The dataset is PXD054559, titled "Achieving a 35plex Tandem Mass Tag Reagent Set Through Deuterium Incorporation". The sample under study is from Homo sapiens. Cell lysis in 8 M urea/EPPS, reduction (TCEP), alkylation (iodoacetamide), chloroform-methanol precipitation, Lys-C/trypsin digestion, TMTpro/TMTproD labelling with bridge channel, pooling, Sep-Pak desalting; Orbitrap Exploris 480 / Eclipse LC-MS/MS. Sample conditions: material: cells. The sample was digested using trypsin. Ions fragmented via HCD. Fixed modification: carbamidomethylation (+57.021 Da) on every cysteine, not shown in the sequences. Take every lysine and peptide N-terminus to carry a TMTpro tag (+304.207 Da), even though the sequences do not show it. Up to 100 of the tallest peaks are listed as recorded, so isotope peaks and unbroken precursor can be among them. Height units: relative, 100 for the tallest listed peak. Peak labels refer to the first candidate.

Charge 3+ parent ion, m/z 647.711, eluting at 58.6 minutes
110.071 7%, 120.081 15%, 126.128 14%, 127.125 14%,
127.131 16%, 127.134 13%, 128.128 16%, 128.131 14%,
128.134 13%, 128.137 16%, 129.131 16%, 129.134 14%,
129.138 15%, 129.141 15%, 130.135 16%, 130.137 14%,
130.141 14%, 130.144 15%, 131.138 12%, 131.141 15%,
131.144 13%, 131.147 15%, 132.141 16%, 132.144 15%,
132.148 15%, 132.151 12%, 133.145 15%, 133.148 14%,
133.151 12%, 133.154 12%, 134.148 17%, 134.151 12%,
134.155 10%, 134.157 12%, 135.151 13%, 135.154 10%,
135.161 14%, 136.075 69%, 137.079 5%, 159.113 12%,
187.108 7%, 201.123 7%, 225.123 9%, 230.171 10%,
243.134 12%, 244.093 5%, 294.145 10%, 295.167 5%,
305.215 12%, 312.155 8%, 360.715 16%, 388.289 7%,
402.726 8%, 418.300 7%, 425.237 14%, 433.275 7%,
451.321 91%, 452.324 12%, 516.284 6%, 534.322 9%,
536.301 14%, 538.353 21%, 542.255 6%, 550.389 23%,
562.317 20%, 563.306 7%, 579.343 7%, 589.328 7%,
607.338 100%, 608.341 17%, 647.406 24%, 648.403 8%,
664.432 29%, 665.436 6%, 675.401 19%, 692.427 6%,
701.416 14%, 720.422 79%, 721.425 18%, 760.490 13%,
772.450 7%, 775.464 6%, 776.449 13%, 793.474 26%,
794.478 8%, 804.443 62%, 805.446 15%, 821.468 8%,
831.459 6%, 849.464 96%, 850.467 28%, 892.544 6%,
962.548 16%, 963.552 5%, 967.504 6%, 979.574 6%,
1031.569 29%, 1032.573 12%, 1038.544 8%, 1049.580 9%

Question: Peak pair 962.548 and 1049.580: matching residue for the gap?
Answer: Difference 87.032, in line with serine (S) (residue mass 87.032).

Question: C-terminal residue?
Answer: K, that is, lysine.

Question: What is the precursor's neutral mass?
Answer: The calculation (m/z − 1.00728) × 3 returns 1940.111 Da.

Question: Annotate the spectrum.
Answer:
mz,ion
607.338,b4
849.464,b6
451.321,y1
720.422,b5
1031.569,b8-H2O
664.432,y3
850.467,b6 M+1
793.474,y4
550.389,y2
721.425,b5 M+1
608.341,b4 M+1
134.148,reporter
132.141,reporter
128.137,reporter
128.128,reporter
129.131,reporter
130.135,reporter
962.548,b7
127.131,reporter
131.141,reporter
130.144,reporter
129.141,reporter
133.145,reporter
132.148,reporter
131.147,reporter
132.144,reporter
129.138,reporter
536.301,b3
133.148,reporter
135.161,reporter
127.125,reporter
129.134,reporter
130.141,reporter
126.128,reporter
130.137,reporter
128.131,reporter
135.151,reporter
131.144,reporter
127.134,reporter
128.134,reporter
776.449,y4-NH3
132.151,reporter
131.138,reporter
133.154,reporter
1032.573,b8-H2O M+1
243.134,int LE
133.151,reporter
452.324,y1 M+1
134.157,reporter
159.113,int SV-CO
305.215,intact tag
134.151,reporter
134.155,reporter
135.154,reporter
1049.580,b8
225.123,int LE-H2O
794.478,y4 M+1
821.468,a6
589.328,b4-H2O
187.108,int SV
201.123,int LS
579.343,a4
665.436,y3 M+1
692.427,a5
831.459,b6-H2O
775.464,y4-H2O
979.574,y6
892.544,y5
963.552,b7 M+1
244.093,int EN

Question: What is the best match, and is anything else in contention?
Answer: SGSALELSVENVK
Est. probability: 99%
Likely also present: GAEIEYAMAYSK, charge 3, m/z 647.68; its peaks: b2 433.275, y2 538.353, b3 562.317, b4 675.401, y3 701.416, y4 772.450, b5 804.443, b6 967.504, b7 1038.544